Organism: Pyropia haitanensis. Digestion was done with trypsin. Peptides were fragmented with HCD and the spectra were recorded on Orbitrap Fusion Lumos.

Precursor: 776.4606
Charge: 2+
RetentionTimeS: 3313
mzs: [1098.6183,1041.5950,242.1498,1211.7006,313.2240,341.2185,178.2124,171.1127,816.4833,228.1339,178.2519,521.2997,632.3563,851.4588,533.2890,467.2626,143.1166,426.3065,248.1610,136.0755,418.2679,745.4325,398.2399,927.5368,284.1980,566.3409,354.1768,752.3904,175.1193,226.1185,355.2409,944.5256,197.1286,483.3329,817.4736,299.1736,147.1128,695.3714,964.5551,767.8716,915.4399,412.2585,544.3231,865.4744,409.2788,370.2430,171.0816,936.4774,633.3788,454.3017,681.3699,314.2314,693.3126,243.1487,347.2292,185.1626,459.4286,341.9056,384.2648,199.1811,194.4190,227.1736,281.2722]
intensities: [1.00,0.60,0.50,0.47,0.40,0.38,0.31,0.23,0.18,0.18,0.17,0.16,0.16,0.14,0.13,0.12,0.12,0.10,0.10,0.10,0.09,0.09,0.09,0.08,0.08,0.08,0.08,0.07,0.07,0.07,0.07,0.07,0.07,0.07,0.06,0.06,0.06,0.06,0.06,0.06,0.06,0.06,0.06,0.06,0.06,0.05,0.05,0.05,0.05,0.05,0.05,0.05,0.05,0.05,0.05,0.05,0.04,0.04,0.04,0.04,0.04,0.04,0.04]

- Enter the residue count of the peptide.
  Length: 16 residues.

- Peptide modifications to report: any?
  Nope.

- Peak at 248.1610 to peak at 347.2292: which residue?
  Observed 99.0682, residue mass 99.0684, matched to valine (V).

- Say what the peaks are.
  143.12 [a2]; 147.11 [y1]; 171.11 [b2]; 226.12 [int(PQ)]; 228.13 [int(GAV)]; 242.15 [b3]; 248.16 [y2]; 284.20 [int(AVL)]; 313.22 [a4]; 341.22 [b4]; 347.23 [y3]; 354.18 [int(GPQA)]; 412.26 [int(QAIV)]; 418.27 [y4]; 426.31 [a5]; 454.30 [b5]; 521.30 [y10^2]; 533.29 [y5]; 632.36 [y6]; 816.48 [y8]; 1041.60 [y10]; 1098.62 [y11]; 1211.70 [y12]

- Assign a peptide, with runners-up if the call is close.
  LGAVLGPQAIVDAVTK [0.99]

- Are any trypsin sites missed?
  Zero.

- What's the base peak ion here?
  Ion y11 is the peak at m/z 1098.6183: the last 11 residues (GPQAIVDAVTK), charge 1+.